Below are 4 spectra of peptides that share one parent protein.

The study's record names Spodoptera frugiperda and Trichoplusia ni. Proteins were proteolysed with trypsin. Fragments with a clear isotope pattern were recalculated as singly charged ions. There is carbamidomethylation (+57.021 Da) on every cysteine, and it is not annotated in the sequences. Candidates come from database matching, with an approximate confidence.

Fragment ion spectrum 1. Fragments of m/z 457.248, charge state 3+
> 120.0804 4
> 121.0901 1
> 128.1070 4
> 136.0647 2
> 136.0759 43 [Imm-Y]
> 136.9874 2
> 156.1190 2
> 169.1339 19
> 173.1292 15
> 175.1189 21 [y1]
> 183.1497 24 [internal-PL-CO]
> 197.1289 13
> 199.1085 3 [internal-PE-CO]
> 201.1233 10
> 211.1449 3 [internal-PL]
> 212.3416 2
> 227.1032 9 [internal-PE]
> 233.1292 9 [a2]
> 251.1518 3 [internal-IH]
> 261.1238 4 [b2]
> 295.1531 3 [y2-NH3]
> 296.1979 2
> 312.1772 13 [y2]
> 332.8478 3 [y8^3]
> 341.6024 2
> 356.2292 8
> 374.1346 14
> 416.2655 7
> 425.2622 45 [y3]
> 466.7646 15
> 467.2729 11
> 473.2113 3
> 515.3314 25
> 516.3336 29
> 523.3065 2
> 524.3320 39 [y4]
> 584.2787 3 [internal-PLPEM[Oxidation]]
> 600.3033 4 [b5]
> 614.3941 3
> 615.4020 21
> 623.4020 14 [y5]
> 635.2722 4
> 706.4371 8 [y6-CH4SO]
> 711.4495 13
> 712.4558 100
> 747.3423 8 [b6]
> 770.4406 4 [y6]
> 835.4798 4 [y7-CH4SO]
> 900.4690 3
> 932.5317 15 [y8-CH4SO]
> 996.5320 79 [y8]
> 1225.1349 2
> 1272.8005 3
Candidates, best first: {"YPLPEM[Oxidation]VVIHR": "99%"}

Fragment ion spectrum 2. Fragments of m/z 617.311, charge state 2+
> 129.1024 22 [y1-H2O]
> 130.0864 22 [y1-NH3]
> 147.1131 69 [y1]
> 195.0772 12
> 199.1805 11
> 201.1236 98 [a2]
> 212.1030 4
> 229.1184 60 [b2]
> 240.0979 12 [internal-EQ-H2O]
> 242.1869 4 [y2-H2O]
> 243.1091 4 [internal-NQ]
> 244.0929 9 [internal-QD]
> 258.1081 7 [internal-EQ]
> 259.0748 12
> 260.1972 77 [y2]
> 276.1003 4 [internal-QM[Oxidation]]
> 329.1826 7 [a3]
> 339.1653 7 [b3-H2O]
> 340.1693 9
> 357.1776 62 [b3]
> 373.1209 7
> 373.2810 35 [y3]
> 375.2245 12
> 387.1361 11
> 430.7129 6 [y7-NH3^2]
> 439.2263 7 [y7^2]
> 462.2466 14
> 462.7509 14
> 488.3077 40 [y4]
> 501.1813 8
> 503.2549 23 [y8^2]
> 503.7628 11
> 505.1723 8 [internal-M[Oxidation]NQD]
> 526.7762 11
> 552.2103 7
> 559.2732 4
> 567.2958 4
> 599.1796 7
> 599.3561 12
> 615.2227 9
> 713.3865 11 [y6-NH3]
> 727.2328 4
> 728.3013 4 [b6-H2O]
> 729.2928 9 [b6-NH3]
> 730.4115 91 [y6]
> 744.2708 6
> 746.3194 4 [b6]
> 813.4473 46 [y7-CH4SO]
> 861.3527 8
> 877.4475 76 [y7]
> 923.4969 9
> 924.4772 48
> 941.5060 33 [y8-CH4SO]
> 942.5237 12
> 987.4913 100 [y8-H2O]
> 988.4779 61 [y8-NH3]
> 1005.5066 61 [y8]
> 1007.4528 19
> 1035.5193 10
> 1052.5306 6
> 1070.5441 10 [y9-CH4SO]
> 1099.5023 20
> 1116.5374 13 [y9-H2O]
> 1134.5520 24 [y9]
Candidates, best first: {"VEQM[Oxidation]NQDLLK": "99%"}

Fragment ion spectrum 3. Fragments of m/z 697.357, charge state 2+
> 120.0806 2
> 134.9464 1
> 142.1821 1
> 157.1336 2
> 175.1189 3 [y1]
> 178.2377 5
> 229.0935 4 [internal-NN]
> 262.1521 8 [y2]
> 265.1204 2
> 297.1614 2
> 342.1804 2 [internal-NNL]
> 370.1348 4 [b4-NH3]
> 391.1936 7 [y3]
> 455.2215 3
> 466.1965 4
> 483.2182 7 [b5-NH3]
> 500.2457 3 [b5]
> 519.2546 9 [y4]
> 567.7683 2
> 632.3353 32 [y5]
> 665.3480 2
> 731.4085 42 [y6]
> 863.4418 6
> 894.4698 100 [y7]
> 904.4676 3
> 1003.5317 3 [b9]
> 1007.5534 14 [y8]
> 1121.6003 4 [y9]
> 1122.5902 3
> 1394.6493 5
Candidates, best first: {"GTNNLYVLQESR": "99%"}

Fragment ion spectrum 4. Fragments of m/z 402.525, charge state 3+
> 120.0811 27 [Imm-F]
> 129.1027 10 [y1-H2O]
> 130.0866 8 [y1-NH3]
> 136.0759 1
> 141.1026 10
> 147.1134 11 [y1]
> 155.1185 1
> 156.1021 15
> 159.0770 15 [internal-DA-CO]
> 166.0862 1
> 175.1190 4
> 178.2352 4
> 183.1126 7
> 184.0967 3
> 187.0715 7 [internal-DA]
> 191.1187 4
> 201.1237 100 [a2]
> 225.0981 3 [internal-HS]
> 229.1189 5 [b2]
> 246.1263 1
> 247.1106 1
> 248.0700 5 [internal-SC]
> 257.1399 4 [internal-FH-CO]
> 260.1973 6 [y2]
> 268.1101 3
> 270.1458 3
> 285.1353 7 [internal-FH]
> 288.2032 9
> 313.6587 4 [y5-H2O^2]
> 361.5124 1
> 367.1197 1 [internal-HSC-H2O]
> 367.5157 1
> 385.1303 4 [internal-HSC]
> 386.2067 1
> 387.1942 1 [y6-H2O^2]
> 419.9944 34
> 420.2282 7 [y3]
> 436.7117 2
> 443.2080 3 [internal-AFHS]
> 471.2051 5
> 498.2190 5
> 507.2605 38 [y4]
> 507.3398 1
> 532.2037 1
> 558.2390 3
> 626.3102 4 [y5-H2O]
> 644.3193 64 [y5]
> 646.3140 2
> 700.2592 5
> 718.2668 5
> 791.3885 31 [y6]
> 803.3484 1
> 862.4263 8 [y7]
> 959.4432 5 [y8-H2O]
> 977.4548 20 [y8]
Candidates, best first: {"DIDAFHSCLK": "99%"}

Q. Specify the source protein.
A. Isoleucine--tRNA ligase, cytoplasmic (LOC113503469, A0A7E5WKN8, Trichoplusia ni).

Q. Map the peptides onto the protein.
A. DIDAFHSCLK (27-36), GTNNLYVLQESR (252-263), VEQMNQDLLK (419-428), YPLPEMVVIHR (839-849).

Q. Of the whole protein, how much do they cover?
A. 4% of the protein: 43 of 1213 residues.